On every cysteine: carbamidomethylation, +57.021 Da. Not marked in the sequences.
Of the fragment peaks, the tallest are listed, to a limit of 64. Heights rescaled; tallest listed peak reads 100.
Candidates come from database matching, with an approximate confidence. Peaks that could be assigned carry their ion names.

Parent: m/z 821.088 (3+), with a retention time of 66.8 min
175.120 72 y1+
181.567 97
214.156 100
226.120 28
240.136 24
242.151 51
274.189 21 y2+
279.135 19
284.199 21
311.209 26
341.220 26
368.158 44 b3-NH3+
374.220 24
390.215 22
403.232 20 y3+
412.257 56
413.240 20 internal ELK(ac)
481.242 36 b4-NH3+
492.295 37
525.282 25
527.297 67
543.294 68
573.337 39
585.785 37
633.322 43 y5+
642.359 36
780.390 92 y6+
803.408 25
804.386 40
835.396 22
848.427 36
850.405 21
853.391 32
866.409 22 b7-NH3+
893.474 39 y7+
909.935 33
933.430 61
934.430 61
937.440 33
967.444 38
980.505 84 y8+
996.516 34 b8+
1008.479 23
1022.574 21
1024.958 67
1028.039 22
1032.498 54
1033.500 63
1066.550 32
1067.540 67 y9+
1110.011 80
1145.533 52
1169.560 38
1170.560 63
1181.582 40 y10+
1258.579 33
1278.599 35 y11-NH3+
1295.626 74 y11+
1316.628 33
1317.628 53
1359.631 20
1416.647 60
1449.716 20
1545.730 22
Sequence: QQQLQQELK(ac)NNSSLFTEEVR
P(correct): 99%
Not ruled out: none
Calculated monoisotopic mass: 2460.2245 Da; Matched intensity: 27%; Backbone bonds with an ion: 11 of 19; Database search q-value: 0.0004; Protein match: Protein LDB19 (LDB19, Q12502); Position in protein: 455-474; Taxon: Saccharomyces cerevisiae; Neutral mass: 2460.242 Da; Residues the ladder does not order: Q1-L8, T16-E17

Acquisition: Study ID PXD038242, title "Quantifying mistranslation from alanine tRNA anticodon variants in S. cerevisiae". The sample was taken from Saccharomyces cerevisiae. Recorded for this sample: material: cells; medium: medium lacking leucine and uracil. The proteins underwent trypsin digestion. Run on Orbitrap Eclipse, fragmented with HCD.